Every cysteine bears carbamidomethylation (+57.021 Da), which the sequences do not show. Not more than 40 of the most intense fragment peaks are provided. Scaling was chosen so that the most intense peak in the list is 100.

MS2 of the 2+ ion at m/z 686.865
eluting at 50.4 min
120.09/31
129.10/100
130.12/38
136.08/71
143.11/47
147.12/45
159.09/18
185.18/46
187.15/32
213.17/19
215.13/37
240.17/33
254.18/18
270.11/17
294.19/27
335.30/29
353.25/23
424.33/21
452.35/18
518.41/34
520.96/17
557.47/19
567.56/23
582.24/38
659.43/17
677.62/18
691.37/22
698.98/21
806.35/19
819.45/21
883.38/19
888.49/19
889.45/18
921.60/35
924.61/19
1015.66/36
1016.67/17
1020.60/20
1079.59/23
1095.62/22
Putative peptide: [Gln->pyro-Glu]-QKLVDDHFLFK
Conf.: almost certain, 99%
Monoisotopic mass: 1371.7187 Da
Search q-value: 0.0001
Protein: Arginine kinase (A0A913WVJ4)
Protein's organism: Exaiptasia diaphana
Order not fixed by the main ion series: Q1-K2, F8-L9
Annotation:
147.12 → y1
294.19 → y2
691.37 → y5
806.35 → y6
921.60 → y7
1020.60 → y8
567.56 → y9²⁺
240.17 → b2
353.25 → b3
452.35 → b4
819.45 → b7
1079.59 → b9
129.10 → y1-H2O
335.30 → b3-H2O
424.33 → a4
120.09 → imm. F

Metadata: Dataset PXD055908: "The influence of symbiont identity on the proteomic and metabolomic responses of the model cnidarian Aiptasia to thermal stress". Sample: Exaiptasia diaphana. Sample details: material: host tissue fraction (symbionts removed). The protease here was trypsin. Instrument used: Orbitrap Fusion Lumos. Fragmentation used: HCD. Fragment m/z values are accurate only to about 0.5.